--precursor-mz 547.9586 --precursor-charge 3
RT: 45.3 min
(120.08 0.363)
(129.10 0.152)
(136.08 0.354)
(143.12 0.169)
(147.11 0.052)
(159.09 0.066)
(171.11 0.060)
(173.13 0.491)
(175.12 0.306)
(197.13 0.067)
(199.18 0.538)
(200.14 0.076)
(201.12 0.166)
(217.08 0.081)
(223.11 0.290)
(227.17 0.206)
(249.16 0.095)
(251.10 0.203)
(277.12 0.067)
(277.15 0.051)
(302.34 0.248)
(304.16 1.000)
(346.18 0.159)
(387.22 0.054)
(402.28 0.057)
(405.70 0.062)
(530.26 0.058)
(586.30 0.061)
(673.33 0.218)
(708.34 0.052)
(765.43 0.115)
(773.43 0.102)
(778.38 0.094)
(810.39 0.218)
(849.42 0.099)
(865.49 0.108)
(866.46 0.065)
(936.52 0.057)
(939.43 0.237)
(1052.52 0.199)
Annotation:
* 120.08 = immonium F
* 136.08 = immonium Y
* 175.12 = y(1)+
* 199.18 = a(2)+
* 227.17 = b(2)+
* 405.70 = y(6)++
* 586.30 = y(4)+
* 673.33 = y(5)+
* 810.39 = y(6)+
* 939.43 = y(7)+
* 1052.52 = y(8)+
Possible sequences:
* ILYSILEHSFYTR (99%)
Modified residues: none
Elemental formula: C78H116N18O21
Monoisotopic mass: 1640.8562 Da
Error: -1.4 ppm
Intensity explained: 39%
Bond coverage: 7 of 12
Neutral mass: 1640.854 Da

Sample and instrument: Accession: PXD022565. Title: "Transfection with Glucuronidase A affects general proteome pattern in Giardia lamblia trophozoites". The sample comes from Giardia duodenalis assemblage B. Protease: trypsin. Fragmentation was carried out by HCD, with Q Exactive HF as the instrument.